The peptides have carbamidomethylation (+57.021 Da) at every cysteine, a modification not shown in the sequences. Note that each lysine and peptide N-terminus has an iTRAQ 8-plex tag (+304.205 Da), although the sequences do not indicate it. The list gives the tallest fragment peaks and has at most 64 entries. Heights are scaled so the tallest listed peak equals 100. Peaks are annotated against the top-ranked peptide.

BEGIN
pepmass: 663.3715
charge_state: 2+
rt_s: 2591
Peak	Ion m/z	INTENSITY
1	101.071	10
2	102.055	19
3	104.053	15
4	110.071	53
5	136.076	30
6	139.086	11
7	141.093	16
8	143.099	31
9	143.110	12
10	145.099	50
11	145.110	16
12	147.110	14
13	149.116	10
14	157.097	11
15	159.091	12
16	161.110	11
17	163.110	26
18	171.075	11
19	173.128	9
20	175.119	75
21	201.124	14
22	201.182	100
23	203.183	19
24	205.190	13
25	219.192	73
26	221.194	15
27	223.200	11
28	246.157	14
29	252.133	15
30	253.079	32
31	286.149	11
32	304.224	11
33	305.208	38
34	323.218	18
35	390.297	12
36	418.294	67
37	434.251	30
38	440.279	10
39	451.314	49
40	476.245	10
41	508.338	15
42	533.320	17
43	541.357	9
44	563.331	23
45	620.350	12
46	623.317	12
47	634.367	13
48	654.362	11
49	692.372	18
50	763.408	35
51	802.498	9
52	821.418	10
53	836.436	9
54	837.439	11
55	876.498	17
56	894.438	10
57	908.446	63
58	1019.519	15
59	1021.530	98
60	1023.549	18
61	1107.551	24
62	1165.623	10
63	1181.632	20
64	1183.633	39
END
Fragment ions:
- 175.119: y1
- 563.331: y4
- 692.372: y5
- 821.418: y6
- 908.446: y7
- 418.294: b1
- 634.367: b3
- 763.408: b4
- 876.498: b5
- 1023.549: b6
- 286.149: y2-17
- 390.297: a1
- 654.362: precursor-18^2+
- 101.071: imm. Q
- 102.055: imm. E
Sequences that fit:
1. LSEELFQR, 0.99
Share of listed intensity explained: 26%; Bonds covered: 7 of 7; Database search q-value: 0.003; Measured neutral mass: 1324.728 Da; Cleavage: one end was not made by the enzyme; Order not fixed by the main ion series: none

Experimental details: Sample origin: Penaeus vannamei. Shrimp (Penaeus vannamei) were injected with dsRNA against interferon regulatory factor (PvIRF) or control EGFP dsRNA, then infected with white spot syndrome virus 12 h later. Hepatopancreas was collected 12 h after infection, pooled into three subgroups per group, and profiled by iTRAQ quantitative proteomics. Sample conditions: material: hepatopancreas; treatment: white spot syndrome virus infection; time: 12 h post infection. Enzyme used for proteolysis: trypsin. Acquisition was done on Q Exactive HF.